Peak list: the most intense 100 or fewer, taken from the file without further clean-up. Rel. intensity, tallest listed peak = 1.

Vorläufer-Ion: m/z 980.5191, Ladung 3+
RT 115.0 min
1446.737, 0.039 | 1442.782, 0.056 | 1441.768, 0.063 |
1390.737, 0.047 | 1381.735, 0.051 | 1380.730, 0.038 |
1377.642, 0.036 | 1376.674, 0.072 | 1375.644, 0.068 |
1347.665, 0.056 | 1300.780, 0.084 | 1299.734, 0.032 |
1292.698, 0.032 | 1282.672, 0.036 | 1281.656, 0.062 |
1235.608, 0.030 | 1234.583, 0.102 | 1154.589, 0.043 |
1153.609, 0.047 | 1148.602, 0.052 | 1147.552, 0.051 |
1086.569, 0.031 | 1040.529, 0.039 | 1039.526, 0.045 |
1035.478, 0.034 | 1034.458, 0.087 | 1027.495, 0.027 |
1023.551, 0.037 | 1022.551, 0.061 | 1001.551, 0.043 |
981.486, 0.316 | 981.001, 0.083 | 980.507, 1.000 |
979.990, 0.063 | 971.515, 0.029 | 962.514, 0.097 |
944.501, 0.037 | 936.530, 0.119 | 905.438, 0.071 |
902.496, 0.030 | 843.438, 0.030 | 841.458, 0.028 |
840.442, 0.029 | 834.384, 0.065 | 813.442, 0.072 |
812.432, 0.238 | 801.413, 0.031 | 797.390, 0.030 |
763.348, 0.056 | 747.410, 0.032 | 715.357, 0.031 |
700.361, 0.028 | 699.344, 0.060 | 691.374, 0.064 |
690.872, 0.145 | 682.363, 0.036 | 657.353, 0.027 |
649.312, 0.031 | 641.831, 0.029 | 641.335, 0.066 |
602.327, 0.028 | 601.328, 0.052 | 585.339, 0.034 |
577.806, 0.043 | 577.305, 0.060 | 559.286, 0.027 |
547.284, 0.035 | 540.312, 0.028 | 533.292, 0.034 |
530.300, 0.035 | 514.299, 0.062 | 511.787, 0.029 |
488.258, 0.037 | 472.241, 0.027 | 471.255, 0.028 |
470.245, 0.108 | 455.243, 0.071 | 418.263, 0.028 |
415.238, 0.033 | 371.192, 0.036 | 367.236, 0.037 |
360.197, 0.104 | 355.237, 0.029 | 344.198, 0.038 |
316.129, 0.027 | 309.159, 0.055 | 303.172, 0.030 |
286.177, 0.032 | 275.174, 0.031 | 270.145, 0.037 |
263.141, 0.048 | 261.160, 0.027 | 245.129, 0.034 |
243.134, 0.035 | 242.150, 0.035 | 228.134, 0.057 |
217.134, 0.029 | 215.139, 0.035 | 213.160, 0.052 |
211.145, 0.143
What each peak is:
| m/z | ion |
|---|---|
| 418.263 | y4+ |
| 533.292 | y5+ +D |
| 763.348 | y7+ +DD |
| 834.384 | y8+ +A |
| 905.438 | y9+ +A |
| 1034.458 | y10+ +E |
| 1147.552 | y11+ +I |
| 1234.583 | y12+ +S |
| 1347.665 | y13+ +L |
| 1446.737 | y14+ +V |
| 699.344 | b6+ |
| 812.432 | b7+ +L |
| 455.243 | b8++ +P |
| 1022.551 | b9+ +L |
| 511.787 | b9++ |
| 1153.609 | b10+ +M |
| 577.305 | b10++ |
| 1281.656 | b11+ +Q |
| 641.335 | b11++ |
| 1380.730 | b12+ +V |
| 690.872 | b12++ |
| 747.410 | b13++ +I |
| 715.357 | y14-NH3++ |
| 682.363 | b12-NH3++ |
| 470.245 | int PLMQ |
| 577.806 | b10++ M+1 |
| 641.831 | b11++ M+1 |
| 691.374 | b12++ M+1 |
| 813.442 | b7+ M+1 |
| 1023.551 | b9+ M+1 |
| 1381.735 | b12+ M+1 |
Shortlist:
  HFSDVLLPLMQVIVLSIEAADDDSALK, probability 99%
Molecular formula: C132H215N31O42S | Calculated mass: 2938.5362 Da | Precursor mass error: -0.2 ppm | Share of listed intensity explained: 32% | Protein match: TOG domain-containing protein (A0A8R2M1S6) | Residues: 210-236

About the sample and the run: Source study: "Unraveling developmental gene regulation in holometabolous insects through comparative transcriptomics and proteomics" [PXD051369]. The analysed material came from Bombyx mori. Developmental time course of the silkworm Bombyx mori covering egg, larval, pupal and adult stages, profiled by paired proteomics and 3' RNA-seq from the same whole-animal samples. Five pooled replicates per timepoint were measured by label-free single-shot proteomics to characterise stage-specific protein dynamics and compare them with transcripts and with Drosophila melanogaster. Sample conditions: material: whole animal; time: pupa, day 3 post-pupation; stage: pupa. The protease used was trypsin. MS/MS on Orbitrap Exploris 480, fragmentation by HCD.